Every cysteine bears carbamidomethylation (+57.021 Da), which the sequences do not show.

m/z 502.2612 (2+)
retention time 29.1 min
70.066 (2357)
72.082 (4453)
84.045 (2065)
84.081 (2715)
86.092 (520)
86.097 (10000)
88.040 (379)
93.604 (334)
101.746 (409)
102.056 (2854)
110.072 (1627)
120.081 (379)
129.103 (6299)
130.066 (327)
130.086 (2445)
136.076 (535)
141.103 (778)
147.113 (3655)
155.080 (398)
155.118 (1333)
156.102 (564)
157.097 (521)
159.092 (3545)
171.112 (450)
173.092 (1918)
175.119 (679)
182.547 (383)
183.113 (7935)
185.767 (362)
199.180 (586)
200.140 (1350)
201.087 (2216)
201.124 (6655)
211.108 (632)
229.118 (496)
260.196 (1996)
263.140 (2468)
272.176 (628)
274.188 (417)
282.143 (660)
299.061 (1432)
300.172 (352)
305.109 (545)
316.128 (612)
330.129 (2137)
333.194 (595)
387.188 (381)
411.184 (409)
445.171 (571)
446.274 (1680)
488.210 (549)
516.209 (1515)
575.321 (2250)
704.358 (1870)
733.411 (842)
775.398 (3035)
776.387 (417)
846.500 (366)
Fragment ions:
72.08	V immonium
84.05	E-H2O immonium
84.08	K-NH3 immonium
86.10	L/I immonium
102.06	a(1)
129.10	y(1)-H2O
130.09	y(1)-NH3
147.11	y(1)
159.09	W immonium
171.11	VA internal
173.09	AE-CO internal
201.09	AE internal
201.12	a(2)
211.11	b(2)-H2O
229.12	b(2)
260.20	y(2)
272.18	WI-CO internal
282.14	b(3)-H2O
300.17	WI internal
316.13	EW internal
330.13	AEE internal
411.18	b(4)-H2O
445.17	EEW internal
446.27	y(3)
516.21	AEEW internal
575.32	y(4)
704.36	y(5)
775.40	y(6)
Candidate: EVAEEWIK (prob. 99%)
Chemical formula: C46H70N10O15
Observed mass: 1002.508 Da
Stretches of unproven order: E1-V2

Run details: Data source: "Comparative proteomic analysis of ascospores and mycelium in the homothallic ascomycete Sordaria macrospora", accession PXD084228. The sample material stems from Sordaria macrospora. Experimental condition: genotype: wild type; medium: SWG medium. The proteins underwent trypsin digestion. Precursors were fragmented using HCD; instrument: Q Exactive HF.